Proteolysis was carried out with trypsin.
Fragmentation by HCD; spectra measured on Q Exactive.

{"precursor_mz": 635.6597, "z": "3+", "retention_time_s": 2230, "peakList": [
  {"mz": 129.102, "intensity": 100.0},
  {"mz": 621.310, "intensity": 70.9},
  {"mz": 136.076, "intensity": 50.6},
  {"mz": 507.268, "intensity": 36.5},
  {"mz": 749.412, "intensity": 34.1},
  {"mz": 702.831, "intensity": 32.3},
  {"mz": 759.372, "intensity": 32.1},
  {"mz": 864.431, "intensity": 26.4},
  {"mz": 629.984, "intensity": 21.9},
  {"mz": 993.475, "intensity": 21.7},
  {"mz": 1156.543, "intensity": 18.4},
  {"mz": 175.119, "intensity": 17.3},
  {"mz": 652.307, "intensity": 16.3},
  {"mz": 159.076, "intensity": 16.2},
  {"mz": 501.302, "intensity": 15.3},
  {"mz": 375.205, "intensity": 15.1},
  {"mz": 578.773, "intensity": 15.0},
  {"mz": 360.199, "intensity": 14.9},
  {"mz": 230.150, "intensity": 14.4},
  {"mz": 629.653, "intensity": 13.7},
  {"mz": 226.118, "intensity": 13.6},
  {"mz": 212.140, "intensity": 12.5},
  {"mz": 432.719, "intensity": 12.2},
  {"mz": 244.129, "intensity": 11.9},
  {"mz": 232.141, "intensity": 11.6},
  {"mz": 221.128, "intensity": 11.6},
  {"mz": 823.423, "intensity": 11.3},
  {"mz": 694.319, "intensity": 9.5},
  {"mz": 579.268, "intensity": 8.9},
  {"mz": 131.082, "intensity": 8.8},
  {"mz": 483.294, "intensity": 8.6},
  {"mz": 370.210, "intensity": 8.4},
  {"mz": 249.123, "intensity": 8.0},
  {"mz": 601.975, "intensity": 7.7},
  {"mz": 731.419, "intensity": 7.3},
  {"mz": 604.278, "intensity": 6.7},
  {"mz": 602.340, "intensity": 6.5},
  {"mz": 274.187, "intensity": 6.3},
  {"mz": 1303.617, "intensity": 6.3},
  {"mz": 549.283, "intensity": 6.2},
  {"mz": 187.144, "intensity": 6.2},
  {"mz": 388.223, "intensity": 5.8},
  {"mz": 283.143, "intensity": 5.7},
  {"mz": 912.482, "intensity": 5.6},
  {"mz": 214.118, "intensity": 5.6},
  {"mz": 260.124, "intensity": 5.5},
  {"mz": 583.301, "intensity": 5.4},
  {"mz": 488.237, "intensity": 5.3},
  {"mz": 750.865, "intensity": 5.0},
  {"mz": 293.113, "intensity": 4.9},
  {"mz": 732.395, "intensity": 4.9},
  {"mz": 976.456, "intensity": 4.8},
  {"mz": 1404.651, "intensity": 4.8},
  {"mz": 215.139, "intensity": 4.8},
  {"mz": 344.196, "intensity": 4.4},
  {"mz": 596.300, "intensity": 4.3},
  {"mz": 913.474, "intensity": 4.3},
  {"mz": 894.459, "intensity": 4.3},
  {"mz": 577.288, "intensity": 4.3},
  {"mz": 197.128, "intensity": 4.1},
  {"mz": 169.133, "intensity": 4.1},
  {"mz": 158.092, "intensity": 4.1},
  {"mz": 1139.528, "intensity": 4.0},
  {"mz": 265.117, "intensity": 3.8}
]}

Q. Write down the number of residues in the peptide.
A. Peptide length = 16 residues.

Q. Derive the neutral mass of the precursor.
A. 1903.957 Da, the result of (m/z minus 1.00728) times 3.

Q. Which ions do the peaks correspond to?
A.
y1: 175.119
y2: 232.141
y3: 360.199
y4: 507.268
y5: 621.310
y6^2: 375.205
y7: 864.431
y7^2: 432.719
y8: 993.475
y10: 1303.617
y10^2: 652.307
y11: 1404.651
y11^2: 702.831
y12^2: 759.372
y13^2: 823.423
y13^3: 549.283
y15^3: 601.975
b2: 159.076
b3: 260.124
b4: 388.223
b5: 501.302
b7: 749.412
b8: 912.482
b10: 1156.543
b10^2: 578.773
y1-NH3: 158.092
y5-NH3: 604.278
y8-NH3: 976.456
y8-H2O^2: 488.237
y11-NH3^2: 694.319
y12-NH3^2: 750.865
b4-H2O: 370.210
b5-H2O: 483.294
b7-NH3: 732.395
b10-NH3: 1139.528
a2: 131.082
p-H2O^3: 629.653
p-NH3^3: 629.984
int(IT-CO): 187.144
int(IT-H2O): 197.128
int(TK-H2O): 212.140
int(IT): 215.139
int(TF-CO): 221.128
int(TK): 230.150
int(DK): 244.129
int(TF): 249.123
int(YE-CO): 265.117
int(YE): 293.113
imm. Y: 136.076

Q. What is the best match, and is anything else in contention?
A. TGTKITFYEDKNFQGR
Match probability: 99%